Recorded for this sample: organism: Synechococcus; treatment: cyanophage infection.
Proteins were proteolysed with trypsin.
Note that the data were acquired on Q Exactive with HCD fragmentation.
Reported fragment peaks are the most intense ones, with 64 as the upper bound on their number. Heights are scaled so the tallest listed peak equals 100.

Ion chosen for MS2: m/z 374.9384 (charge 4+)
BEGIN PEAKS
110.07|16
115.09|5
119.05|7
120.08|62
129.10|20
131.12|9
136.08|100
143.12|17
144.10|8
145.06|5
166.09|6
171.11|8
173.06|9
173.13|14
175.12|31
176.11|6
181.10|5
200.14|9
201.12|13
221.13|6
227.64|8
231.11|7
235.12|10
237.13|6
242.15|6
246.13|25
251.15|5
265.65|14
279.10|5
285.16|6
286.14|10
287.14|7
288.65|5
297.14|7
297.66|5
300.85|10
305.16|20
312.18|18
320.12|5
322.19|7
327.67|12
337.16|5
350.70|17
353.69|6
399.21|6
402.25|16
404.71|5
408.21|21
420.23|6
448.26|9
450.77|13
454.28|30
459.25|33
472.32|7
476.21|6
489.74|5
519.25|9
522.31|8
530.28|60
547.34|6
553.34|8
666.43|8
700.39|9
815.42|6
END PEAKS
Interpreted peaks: 175.12 (y_1+ +R); 312.18 (y_2+ +H); 459.25 (y_3+ +F); 530.28 (y_4+ +A); 265.65 (y_4++); 322.19 (y_5++ +L); 700.39 (y_6+ +G); 350.70 (y_6++); 815.42 (y_7+ +D); 408.21 (y_7++); 489.74 (y_8++ +Y); 200.14 (b_2+ +AK); 519.25 (b_5+ +DGF); 399.21 (y_7-H2O++); 143.12 (internal-GL-CO); 145.06 (internal-DG-CO); 171.11 (internal-GL); 173.06 (internal-DG); 242.15 (internal-GLA); 279.10 (internal-YD); 286.14 (internal-DGL); 320.12 (internal-DGF); 110.07 (H immonium); 120.08 (F immonium); 136.08 (Y immonium)
Call: AKDGFYDGLAFHR (0.99)
Mods: none
Elemental formula: C69H97N19O19
Bond coverage: 9 of 12
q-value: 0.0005
Peptide ends: one end was not made by the enzyme
Residues whose order the peaks leave open: A1-K2, D3-F5